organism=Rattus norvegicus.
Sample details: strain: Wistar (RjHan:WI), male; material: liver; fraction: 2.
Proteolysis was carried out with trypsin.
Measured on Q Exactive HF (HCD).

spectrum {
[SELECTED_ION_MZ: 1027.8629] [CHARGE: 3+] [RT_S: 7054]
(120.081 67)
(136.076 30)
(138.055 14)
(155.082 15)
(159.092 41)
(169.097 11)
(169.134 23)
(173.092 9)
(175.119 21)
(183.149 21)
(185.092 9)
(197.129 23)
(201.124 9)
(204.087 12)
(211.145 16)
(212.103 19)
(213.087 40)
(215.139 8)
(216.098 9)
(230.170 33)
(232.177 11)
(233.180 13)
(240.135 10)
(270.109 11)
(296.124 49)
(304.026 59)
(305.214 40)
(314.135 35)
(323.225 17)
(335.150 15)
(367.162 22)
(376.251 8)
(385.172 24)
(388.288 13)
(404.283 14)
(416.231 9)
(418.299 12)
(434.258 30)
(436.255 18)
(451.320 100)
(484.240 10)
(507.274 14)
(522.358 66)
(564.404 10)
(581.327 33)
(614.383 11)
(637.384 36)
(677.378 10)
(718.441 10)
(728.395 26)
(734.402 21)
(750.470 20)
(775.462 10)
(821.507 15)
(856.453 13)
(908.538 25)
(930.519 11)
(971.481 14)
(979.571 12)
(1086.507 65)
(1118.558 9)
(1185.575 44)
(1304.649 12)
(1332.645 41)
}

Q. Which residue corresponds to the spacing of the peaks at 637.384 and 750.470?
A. Measured gap 113.086 versus residue mass 113.084: a match to leucine or isoleucine (L/I).

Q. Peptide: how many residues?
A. Peptide length = 22 residues.

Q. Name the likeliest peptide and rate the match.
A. [TMTpro]-EFFQDDVFPDTAVTWASALDAK[TMTpro]
Confidence: confident

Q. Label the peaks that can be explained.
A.
451.32: y1
120.08: imm F
522.36: y2
1086.51: b6
296.12: internal PDT-H2O
1185.58: b7
159.09: imm W
1332.65: b8
213.09: internal PD
305.21: cleaved tag
637.38: y3
314.14: internal PDT
581.33: b2
434.26: b1
728.40: b3
908.54: y6
385.17: internal PDTA
750.47: y4
155.08: internal TA-H2O
821.51: y5
971.48: b5
856.45: b4
1304.65: a8
979.57: y7
484.24: internal PDTAV
185.09: internal PD-CO
173.09: internal TA
201.12: internal VT

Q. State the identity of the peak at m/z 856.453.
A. The signal at m/z 856.453 corresponds to b4, namely the first 4 residues (EFFQ), charge 1+.